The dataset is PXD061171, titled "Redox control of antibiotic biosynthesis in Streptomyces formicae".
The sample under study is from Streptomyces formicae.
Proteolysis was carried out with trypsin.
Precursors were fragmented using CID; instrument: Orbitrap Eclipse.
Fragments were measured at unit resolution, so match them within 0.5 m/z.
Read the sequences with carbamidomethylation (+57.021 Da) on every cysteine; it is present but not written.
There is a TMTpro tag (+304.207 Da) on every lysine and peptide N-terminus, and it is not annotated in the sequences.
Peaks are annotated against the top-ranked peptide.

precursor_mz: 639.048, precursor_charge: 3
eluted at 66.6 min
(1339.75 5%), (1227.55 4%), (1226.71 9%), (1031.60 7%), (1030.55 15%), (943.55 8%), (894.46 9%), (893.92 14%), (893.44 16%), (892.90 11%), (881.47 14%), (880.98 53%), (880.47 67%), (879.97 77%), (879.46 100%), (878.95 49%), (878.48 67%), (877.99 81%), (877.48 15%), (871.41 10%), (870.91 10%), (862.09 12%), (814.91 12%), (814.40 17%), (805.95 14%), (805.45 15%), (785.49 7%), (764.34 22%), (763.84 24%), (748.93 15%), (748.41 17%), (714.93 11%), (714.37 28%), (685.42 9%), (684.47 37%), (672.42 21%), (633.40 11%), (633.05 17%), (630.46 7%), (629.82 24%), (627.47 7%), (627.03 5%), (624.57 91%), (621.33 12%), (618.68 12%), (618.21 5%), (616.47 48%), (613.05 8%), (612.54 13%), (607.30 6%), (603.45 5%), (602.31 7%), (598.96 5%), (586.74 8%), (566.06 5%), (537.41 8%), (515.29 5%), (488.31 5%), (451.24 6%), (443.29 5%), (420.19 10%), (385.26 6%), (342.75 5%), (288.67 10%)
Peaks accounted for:
b9++ 616.47
y6+ 684.47
b11++ 714.37
b12++ 763.84
b3-NH3+ 672.42
y14++ 748.41
b13++ 814.40
precursor-H2O+++ 633.05
b13-H2O++ 805.45
y10+ 1030.55
b14-H2O++ 862.09
b2++ 288.67
b14++ 870.91
b1+ 420.19
y6+ 13C 685.42
y12+ 1226.71
y9+ 943.55
y7+ 785.49
y10+ 13C 1031.60
b9-H2O++ 607.30
b5++ 443.29
b7++ 515.29
y6++ 342.75
y13+ 1339.75
y4+ 488.31
y12+ 13C 1227.55
Best hit: DRLPVSGTTPVVTLR
Match confidence: 0.99
Mods: only the fixed ones
Matched intensity: 28%
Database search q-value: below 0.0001
Protein match: Threonine synthase (KY5_5473, A0A291QFK9)
Species: Streptomyces formicae
Order not fixed by the main ion series: P4-V5, P10-V11